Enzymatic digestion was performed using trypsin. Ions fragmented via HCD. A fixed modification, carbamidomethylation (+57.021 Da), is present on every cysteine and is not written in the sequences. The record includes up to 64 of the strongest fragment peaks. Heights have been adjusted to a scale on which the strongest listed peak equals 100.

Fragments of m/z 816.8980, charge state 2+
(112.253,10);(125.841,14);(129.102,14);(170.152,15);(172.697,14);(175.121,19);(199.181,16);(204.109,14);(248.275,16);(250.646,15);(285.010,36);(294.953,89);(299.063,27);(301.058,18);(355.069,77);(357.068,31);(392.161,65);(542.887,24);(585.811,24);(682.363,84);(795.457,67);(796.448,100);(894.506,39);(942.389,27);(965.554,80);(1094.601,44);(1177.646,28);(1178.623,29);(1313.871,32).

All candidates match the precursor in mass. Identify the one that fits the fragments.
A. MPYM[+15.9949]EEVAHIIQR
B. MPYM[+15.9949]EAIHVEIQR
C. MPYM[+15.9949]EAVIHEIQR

Option C: MPYM[+15.9949]EAVIHEIQR. Matches among the b and y ions: 4 for A, 5 for B and 7 for C.

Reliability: 85%
Competing matches: M[+15.9949]PYMEAVIHEIQR (confidence 10%)
Fragment ions (top candidate):
682.36 → y5
965.55 → y8
795.46 → y6
392.16 → b3
1094.60 → y9
894.51 → y7
175.12 → y1